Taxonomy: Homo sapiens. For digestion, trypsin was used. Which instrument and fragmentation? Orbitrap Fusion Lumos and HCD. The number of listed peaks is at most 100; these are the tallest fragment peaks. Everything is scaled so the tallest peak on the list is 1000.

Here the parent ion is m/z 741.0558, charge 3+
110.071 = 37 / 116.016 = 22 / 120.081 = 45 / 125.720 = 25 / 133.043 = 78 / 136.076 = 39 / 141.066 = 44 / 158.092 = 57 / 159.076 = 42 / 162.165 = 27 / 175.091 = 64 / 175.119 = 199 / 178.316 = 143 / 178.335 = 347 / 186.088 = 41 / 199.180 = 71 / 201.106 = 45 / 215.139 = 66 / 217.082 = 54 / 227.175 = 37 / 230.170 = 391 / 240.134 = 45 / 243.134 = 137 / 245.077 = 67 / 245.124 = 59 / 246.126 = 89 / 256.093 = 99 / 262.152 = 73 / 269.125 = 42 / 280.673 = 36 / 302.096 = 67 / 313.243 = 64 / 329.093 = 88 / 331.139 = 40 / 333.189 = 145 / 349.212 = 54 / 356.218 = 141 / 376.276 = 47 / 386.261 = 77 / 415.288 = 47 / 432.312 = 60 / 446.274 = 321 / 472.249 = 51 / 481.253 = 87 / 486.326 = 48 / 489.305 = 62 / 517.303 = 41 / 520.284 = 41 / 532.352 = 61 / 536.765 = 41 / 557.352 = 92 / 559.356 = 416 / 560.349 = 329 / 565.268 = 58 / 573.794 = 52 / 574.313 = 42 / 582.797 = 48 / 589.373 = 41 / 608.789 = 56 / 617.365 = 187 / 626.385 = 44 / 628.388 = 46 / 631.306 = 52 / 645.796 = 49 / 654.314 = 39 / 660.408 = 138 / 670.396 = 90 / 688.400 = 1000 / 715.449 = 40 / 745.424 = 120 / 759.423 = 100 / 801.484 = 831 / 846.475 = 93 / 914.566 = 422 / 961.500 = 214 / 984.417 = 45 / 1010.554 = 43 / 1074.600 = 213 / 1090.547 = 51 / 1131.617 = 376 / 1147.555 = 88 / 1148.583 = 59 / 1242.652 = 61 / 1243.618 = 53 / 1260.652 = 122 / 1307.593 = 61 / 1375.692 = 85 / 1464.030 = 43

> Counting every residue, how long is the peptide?
Length: 19 residues.

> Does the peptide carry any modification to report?
Yes. What should be reported: a TMT 6/10/11-plex tag on K3 and carbamidomethylation on C11.

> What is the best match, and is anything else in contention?
AMK(+229.16)GAGTDEGC(+57.02)LIEILASR
Estimated probability: 99%

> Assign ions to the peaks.
688.40 b5, 801.48 y7, 914.57 y8, 559.36 y5, 230.17 whole tag, 1131.62 y10, 560.35 b3, 446.27 y4, 961.50 b8, 1074.60 y9, 175.12 y1, 617.37 b4, 333.19 y3, 356.22 LIE internal, 660.41 a5, 243.13 IE internal, 1260.65 y11, 745.42 b6, 846.48 b7, 670.40 b5-18, 1147.56 b10, 481.25 b8^2, 1375.69 y12, 133.04 immonium C(cam), 262.15 y2, 199.18 LI-28 internal, 302.10 DEG internal, 245.08 DE internal, 215.14 IE-28 internal, 175.09 a2, 489.31 MK(+229.16) internal, 1307.59 b11, 1242.65 y11-18, 532.35 a3, 245.12 y2-17, 158.09 y1-17, 217.08 TD internal, 1243.62 y11-17, 1090.55 b9, 472.25 b8-18^2, 645.80 b11-17^2, 486.33 K(+229.16)GA internal, 415.29 K(+229.16)G internal, 141.07 GT-18 internal, 159.08 GT internal, 589.37 a4, 186.09 GAG internal, 536.77 b9-18^2, 227.18 LI internal, 280.67 b3^2

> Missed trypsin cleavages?
Number missed: 1, directly after K3.

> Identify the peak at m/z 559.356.
At m/z 559.356: y5, corresponding to the last 5 residues (ILASR), charge 1+.

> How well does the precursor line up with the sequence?
Against the calculated m/z of 741.0555, the error is +0.5 ppm.